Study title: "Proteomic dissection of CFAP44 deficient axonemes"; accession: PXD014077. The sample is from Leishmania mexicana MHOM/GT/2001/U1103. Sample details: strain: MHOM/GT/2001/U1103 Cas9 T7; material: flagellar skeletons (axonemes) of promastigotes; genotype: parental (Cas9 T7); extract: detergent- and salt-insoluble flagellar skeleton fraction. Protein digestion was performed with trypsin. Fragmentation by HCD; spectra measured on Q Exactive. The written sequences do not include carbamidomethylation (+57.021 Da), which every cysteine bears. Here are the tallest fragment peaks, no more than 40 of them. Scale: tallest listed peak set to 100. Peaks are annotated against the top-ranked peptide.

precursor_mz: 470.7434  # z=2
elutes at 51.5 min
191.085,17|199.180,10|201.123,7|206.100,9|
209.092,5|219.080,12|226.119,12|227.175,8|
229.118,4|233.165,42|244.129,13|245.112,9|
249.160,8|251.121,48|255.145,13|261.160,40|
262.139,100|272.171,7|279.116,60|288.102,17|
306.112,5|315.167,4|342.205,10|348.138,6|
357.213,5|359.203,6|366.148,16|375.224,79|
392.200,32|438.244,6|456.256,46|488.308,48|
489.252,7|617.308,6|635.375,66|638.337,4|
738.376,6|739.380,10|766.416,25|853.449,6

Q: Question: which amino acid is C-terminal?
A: K (lysine).

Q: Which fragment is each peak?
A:
  262.139 y(2)+ +DK
  375.224 y(3)+ +L
  488.308 y(4)+ +L
  635.375 y(5)+ +F
  766.416 y(6)+ +M
  853.449 y(7)+ +S
  306.112 b(3)+ +SSM
  244.129 y(2)-H2O+
  245.112 y(2)-NH3+
  357.213 y(3)-H2O+
  288.102 b(3)-H2O+
  191.085 int. SM-CO
  199.180 int. LL-CO
  201.123 int. LD-CO
  219.080 int. SM
  227.175 int. LL
  229.118 int. LD
  233.165 int. FL-CO
  251.121 int. MF-CO
  261.160 int. FL
  279.116 int. MF
  348.138 int. SMF-H2O
  366.148 int. SMF
  392.200 int. MFL

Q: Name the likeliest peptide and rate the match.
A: {"SSMFLLDK": "very high"}